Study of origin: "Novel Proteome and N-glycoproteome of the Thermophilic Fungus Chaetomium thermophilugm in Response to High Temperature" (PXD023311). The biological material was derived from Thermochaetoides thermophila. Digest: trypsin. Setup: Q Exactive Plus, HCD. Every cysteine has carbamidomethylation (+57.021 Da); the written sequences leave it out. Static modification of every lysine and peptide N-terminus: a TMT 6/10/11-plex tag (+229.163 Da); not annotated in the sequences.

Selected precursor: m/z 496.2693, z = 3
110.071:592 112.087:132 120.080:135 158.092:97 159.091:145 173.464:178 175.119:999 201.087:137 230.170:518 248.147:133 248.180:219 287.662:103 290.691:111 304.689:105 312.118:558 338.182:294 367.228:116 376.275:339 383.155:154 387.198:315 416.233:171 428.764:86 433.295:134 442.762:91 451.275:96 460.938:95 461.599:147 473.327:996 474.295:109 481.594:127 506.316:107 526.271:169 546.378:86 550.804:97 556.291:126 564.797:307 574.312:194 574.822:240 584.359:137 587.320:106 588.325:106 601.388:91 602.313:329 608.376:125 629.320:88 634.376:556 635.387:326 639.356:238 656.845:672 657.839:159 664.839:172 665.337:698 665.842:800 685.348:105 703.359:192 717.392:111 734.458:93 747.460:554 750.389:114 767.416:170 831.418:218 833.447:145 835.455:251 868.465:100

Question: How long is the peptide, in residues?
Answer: It contains 10 residues.

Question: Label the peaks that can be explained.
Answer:
y1: 175.119
y3: 387.198
y9 2+: 564.797
b2: 416.233
b3: 602.313
b4: 703.359
b5: 831.418
b7 2+: 550.804
b9 2+: 656.845
y1-NH3: 158.092
y4-NH3: 526.271
y5-NH3: 639.356
y6-NH3: 767.416
y7-NH3: 868.465
b4-H2O: 685.348
a3: 574.312
R-NH3 immonium: 112.087
W immonium: 159.091
intact tag: 230.170

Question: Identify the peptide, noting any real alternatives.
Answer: EGWTQIRPDR (very strong)